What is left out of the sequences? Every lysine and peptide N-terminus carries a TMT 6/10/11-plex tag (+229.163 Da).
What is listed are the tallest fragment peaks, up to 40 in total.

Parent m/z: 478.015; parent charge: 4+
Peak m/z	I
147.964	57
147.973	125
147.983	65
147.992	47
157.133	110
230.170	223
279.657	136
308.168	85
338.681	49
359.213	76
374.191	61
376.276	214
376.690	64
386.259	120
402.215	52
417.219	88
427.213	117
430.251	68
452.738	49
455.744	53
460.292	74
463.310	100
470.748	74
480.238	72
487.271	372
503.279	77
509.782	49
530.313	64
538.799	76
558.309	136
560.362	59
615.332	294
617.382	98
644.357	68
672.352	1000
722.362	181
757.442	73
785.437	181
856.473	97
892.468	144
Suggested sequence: EAGAGGLAIAVEGPSK, carrying an aluminium ion in place of three protons (+23.958 Da) at an undetermined site [very likely]
Matched peaks: 230.170 tag ion, 359.213 b1, 376.276 y1, 376.690 y5-18^2, 430.251 b2, 463.310 y2, 470.748 y7^2, 487.271 b3, 530.313 a4, 558.309 b4, 560.362 y3, 615.332 b5, 617.382 y4, 644.357 a6, 672.352 b6, 757.442 a7, 785.437 b7, 856.473 b8

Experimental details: The sample was prepared from Canis lupus familiaris. Recorded for this sample: strain: MDCK-II. The sample was digested using trypsin. Which instrument? Orbitrap Fusion Lumos.